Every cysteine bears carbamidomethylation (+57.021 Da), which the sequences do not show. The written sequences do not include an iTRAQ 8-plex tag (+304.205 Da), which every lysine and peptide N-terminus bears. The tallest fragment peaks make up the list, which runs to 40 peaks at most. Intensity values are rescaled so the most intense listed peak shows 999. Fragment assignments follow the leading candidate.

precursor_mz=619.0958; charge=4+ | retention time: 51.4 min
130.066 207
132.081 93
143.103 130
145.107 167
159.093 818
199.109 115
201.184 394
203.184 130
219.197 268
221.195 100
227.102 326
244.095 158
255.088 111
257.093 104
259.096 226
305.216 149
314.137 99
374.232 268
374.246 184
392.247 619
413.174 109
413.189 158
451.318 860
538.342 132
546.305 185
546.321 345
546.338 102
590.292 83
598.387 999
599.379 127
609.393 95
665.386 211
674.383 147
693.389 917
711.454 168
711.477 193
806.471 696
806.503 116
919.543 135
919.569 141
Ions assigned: 451.318 = y(1) +K; 598.387 = y(2) +F; 711.477 = y(3) +L; 392.247 = b(1) +S; 546.321 = b(3) +PG; 693.389 = b(4) +F; 806.471 = b(5) +L; 919.543 = b(6) +I; 199.109 = internal PE-CO; 227.102 = internal PE; 244.095 = internal NE; 314.137 = internal SPE; 374.246 = internal FLI; 159.093 = Imm-W; 305.216 = tag ion
Sequences that fit: {"SPGFLINETSPEWLFK": "99%"}
Formula: C103[13C]14H177N25[15N]2O31; Calculated monoisotopic mass: 2472.3514 Da; Cleavages seen: 8 of 15; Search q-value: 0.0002; Neutral mass: 2472.354 Da

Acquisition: Taxon: Arachis hypogaea. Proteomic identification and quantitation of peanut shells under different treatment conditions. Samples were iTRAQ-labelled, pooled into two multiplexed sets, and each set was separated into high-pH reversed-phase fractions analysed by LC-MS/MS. Sample conditions: run type: fraction series; material: shell; extract: high-pH reversed-phase peptide fraction; itraq channels: mixed treatment conditions. Proteins were proteolysed with trypsin. For these measurements the instrument was TripleTOF 5600.